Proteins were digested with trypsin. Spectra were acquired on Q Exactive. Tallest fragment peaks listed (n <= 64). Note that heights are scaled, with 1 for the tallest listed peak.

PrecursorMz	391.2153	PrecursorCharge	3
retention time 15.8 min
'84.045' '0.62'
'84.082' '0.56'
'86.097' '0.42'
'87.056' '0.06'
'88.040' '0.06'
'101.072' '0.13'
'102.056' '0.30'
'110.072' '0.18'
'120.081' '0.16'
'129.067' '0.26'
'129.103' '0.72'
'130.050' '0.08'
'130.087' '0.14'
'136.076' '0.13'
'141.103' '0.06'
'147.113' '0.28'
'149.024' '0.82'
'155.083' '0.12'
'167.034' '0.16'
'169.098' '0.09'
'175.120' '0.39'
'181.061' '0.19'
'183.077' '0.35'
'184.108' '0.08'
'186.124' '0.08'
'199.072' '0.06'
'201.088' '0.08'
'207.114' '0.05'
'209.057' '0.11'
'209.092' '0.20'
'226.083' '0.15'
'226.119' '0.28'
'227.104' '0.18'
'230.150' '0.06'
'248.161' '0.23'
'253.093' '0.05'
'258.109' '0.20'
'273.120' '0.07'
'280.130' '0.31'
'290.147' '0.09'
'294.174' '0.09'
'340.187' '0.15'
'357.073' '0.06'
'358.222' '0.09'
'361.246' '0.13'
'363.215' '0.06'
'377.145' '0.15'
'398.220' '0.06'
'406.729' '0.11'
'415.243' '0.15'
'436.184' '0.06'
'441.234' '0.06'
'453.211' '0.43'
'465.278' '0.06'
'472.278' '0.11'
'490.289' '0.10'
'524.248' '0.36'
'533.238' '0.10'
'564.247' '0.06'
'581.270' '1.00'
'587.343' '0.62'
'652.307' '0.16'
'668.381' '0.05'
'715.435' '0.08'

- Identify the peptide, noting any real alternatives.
  ENVNKPEITK, 0.99

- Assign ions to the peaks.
  84.045 → imm. E-H2O
84.082 → imm. K-NH3
86.097 → imm. L/I
87.056 → imm. N
102.056 → a1+
129.103 → y1-H2O+
130.087 → y1-NH3+
147.113 → y1+
226.083 → b2-H2O+
230.150 → y2-H2O+
248.161 → y2+
294.174 → y5++
340.187 → internal PEI
358.222 → y6++
361.246 → y3+
406.729 → y7-NH3++
415.243 → y7++
441.234 → internal PEIT
472.278 → y4-H2O+
490.289 → y4+
587.343 → y5+
715.435 → y6+

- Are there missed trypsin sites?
  Count: 0.

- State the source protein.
  3-dehydrosphinganine reductase (MDCFG202_LOCUS409306, A0A9N8RJP3, Gibberella zeae), residues 263 to 272; number of other genes with the same peptide: 1.

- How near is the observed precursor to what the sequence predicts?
  The error is -0.3 ppm, given a calculated m/z of 391.2154.

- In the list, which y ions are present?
  y1, y2, y3, y4, y5, y6 and y7.